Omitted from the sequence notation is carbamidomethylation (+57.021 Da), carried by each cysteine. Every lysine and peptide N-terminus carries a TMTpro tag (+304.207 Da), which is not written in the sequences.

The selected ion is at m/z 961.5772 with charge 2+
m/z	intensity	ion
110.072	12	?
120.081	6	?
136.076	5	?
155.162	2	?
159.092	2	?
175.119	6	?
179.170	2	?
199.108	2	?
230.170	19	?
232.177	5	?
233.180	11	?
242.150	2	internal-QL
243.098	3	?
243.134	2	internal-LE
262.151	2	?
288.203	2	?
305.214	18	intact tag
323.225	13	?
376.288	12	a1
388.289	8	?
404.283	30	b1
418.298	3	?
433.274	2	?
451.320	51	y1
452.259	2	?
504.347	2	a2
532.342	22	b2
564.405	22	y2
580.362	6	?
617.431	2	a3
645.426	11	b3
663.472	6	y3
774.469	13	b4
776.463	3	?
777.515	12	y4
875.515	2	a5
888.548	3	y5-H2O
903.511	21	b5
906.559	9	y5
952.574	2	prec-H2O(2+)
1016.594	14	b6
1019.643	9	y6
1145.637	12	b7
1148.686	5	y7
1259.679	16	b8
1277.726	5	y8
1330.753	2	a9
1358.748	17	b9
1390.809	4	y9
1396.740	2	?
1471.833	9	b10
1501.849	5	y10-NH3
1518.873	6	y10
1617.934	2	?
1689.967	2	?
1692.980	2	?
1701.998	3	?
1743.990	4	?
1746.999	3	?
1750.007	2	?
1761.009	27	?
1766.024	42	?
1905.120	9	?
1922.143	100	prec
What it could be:
1. VQLEELENVLK: confident
Modifications: only the fixed ones
Calculated monoisotopic mass: 1921.1381 Da
Mass error: +0.9 ppm
Backbone bonds with an ion: 10 of 10
Source protein: Girdin isoform X1 (CCDC88A, A0A9F5J249)
Neutral mass: 1921.140 Da

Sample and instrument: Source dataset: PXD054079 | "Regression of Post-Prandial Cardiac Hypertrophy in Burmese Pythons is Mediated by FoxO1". Sample organism: Python bivittatus. Proteins were digested with trypsin. The mass spectrometer used for acquisition was Q Exactive HF-X. These are deconvoluted peaks, so an ion of higher charge, the precursor included, can appear at its 1+ m/z.